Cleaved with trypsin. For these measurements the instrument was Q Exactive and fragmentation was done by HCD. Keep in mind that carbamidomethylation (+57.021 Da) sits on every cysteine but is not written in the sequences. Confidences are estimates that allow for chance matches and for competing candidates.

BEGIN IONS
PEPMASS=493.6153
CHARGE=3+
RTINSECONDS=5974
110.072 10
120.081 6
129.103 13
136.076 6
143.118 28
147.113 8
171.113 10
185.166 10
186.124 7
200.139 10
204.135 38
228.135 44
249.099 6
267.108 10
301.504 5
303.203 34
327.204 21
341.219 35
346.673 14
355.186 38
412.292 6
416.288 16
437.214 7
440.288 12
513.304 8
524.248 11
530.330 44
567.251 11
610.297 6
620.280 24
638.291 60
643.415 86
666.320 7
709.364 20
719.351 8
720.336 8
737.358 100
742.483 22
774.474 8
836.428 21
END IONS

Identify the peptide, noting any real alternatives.
AVEHSNVVINLVGK
Conf.: 99%

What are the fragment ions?
737.358,b7
643.415,y6
638.291,b6
228.135,int(IN)
530.330,y5
204.135,y2
341.219,int(INL)
303.203,y3
143.118,a2
620.280,b6-H2O
742.483,y7
327.204,int(VIN)
836.428,b8
709.364,a7
416.288,y4
129.103,y1-H2O
440.288,int(VINL)
524.248,b5
110.072,H immonium
171.113,b2
267.108,int(EH)
200.139,int(IN-CO)
720.336,b7-NH3
147.113,y1
719.351,b7-H2O
513.304,y5-NH3
186.124,y2-H2O
437.214,b4
610.297,a6
249.099,int(EH-H2O)

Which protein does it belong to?
NADH dehydrogenase [ubiquinone] 1 alpha subcomplex subunit 9, mitochondrial (NDUFA9, A0A8V0ZX57, Gallus gallus), residues 120 to 133; the same sequence is also encoded elsewhere (other genes: 1).